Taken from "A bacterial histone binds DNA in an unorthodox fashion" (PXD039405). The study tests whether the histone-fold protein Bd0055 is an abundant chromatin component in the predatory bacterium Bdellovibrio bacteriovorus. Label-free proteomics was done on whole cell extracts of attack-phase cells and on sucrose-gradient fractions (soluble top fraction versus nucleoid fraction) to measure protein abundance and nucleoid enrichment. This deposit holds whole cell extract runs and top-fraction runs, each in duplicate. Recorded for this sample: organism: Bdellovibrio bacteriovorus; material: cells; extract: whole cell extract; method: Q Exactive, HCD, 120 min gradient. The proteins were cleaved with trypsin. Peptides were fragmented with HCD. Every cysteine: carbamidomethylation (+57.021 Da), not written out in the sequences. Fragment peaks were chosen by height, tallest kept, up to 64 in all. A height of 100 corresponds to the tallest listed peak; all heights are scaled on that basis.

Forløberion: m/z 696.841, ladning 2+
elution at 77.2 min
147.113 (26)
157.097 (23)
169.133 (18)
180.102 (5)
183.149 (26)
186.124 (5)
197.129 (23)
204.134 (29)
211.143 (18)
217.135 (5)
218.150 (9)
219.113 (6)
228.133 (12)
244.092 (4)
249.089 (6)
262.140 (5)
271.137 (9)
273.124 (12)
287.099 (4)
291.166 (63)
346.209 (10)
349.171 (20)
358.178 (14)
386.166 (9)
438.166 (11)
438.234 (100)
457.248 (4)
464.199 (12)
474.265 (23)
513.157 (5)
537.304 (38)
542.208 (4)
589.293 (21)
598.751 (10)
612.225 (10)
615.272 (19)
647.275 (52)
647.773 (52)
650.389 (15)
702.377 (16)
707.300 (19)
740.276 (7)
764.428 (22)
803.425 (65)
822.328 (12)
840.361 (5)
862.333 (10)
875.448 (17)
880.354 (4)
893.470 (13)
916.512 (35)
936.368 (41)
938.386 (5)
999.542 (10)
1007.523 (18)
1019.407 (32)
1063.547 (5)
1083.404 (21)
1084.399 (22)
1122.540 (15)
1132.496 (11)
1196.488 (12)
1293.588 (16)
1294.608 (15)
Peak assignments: 147.113 y1, 204.134 y2, 291.166 y3, 438.234 y4, 537.304 y5, 650.389 y6, 764.428 y7, 893.470 y8, 1007.523 y9, 1122.540 y10, 157.097 b2, 271.137 b3, 386.166 b4, 186.124 y2-H2O, 612.225 b6-NH3, 287.099 int GND
Leading candidate: VGNDNENLVFSGK - 99%
Mods: none
Chemical formula: C59H93N17O22
Monoisotopic mass: 1391.6681 Da
Intensity explained: 34%
Cleavages seen: 11 of 12
Neutral mass: 1391.667 Da
Order taken from the database: V1-G2